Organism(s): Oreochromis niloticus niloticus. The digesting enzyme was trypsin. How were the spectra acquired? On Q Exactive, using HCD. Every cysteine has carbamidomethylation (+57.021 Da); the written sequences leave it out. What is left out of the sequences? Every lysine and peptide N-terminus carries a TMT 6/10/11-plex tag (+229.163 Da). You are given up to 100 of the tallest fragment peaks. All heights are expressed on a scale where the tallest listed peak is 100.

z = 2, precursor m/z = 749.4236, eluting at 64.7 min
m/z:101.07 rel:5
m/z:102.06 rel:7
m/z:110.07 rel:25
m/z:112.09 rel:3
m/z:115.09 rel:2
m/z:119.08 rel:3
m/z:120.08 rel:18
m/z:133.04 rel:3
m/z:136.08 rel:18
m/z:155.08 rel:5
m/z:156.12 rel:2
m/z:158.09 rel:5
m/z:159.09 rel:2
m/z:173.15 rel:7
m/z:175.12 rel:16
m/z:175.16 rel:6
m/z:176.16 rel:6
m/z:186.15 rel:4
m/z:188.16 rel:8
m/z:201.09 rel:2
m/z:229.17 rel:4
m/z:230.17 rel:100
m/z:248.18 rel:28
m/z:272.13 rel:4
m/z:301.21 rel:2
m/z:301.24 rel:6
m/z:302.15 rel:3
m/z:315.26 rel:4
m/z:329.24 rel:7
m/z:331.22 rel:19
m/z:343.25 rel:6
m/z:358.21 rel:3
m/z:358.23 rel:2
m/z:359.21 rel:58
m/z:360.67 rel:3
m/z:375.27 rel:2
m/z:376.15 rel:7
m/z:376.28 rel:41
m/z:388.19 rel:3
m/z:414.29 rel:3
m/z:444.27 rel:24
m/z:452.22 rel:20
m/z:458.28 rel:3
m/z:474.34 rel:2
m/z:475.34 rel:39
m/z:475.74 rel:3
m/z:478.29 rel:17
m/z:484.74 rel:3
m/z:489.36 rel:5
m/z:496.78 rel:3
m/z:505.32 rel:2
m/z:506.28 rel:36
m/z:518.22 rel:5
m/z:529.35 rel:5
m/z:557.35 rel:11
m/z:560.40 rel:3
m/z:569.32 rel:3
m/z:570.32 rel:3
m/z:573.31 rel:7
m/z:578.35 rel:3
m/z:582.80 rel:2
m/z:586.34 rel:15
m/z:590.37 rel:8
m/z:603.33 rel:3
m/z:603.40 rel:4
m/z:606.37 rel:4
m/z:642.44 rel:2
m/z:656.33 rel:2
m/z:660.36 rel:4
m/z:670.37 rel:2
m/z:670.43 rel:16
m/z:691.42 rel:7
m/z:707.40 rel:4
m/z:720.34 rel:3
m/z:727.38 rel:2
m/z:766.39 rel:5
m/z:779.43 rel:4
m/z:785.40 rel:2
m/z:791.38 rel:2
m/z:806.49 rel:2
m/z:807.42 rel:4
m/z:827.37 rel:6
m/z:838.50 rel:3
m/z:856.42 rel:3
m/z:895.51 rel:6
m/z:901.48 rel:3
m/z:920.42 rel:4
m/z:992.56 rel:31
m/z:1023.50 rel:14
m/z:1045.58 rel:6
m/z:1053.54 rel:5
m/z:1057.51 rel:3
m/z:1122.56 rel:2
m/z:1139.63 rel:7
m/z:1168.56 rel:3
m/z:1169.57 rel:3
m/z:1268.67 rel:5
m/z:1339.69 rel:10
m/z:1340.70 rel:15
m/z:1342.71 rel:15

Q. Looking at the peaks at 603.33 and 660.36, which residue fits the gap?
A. The spacing of 57.03 matches glycine (G), whose residue mass is 57.02.

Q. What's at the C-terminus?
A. Lysine, written K.

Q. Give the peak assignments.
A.
y1 +K 376.28
y2 +V 475.34
y3 +D 590.37
y4 +T 691.42
y6 +GF 895.51
y7 +P 992.56
y7 2+ 496.78
y8 +F 1139.63
y8 2+ 570.32
b1 +E 359.21
b2 +F 506.28
b3 +P 603.33
b4 +G 660.36
b5 +F 807.42
b7 +TD 1023.50
b8 +V 1122.56
a1 331.22
a2 478.29
a5 779.43
int(FPG) 302.15
int(PGFTD) 518.22
E immonium 102.06
F immonium 120.08
whole tag 230.17

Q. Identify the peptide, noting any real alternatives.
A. EFPGFTDVK, probability 99%